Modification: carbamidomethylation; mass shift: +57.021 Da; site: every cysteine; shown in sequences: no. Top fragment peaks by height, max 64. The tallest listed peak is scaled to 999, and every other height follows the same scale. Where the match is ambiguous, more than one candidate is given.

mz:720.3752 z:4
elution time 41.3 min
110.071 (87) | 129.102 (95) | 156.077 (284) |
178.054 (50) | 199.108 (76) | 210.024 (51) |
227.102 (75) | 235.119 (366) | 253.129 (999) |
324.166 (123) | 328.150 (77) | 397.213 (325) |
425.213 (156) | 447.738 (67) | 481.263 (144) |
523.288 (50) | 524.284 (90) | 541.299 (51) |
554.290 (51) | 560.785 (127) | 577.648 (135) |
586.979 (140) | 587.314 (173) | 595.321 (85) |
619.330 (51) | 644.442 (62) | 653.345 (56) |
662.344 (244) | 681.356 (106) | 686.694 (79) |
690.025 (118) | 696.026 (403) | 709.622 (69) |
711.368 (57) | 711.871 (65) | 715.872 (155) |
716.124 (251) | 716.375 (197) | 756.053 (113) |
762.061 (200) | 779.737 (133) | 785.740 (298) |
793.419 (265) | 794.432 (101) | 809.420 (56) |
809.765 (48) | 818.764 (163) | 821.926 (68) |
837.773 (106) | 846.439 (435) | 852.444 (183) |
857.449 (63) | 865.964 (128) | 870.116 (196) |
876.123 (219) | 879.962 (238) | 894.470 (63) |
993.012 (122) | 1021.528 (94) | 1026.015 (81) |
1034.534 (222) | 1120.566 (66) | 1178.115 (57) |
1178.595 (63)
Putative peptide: KIYRERDSERAPASVPETPTAVTAPH
Match confidence: strong
Mods: none | Molecular formula: C124H200N38O41 | Error: -0.6 ppm | Matched intensity: 71% | Backbone bonds with an ion: 11 of 25 | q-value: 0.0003 | From protein: Phosphatidylserine lipase ABHD16A (ABHD16A, O95870) | Taxon: Homo sapiens | Neutral mass: 2877.472 Da | Termini: one end was not made by the enzyme | Residues whose order the peaks leave open: K1-D7, S8-V15, P19-T20
Fragment ions: 156.077 -> y1, 253.129 -> y2, 324.166 -> y3, 425.213 -> y4, 524.284 -> y5, 595.321 -> y6, 793.419 -> y8, 397.213 -> y8++, 894.470 -> y9, 447.738 -> y9++, 1120.566 -> y11, 560.785 -> y11++, 481.263 -> b7++, 879.962 -> b15++, 586.979 -> b15+++, 619.330 -> b16+++, 993.012 -> b17++, 662.344 -> b17+++, 696.026 -> b18+++, 762.061 -> b20+++, 1178.115 -> b21++, 785.740 -> b21+++, 818.764 -> b22+++, 852.444 -> b23+++, 876.123 -> b24+++, 235.119 -> y2-H2O, 1034.534 -> b18-H2O++, 715.872 -> p-H2O++++, 716.124 -> p-NH3++++, 199.108 -> int. TP, 227.102 -> int. PE, 328.150 -> int. PET, 541.299 -> int. PTAVTA, 110.071 -> imm H, 587.314 -> b15+++ 13C, 716.375 -> p-NH3++++ 13C

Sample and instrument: Taxon: Homo sapiens. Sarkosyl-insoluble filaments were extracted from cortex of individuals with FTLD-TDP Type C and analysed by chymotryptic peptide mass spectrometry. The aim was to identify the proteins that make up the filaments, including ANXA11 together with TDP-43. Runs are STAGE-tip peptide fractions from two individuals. Sarkosyl-insoluble filaments, HFIP disassembly, urea, reduction/alkylation, chymotrypsin digestion, STAGE-tip fractionation (5-60% MeCN), nanoLC C18, Q Exactive Plus, DDA top15. Sample conditions: material: prefrontal cortex, sarkosyl-insoluble filament extract; clinical group: FTLD-TDP type C; extract: sarkosyl-insoluble, chymotrypsin digest; fraction: 3. The digest was prepared with chymotrypsin. Instrument: Q Exactive Plus; fragmentation: HCD.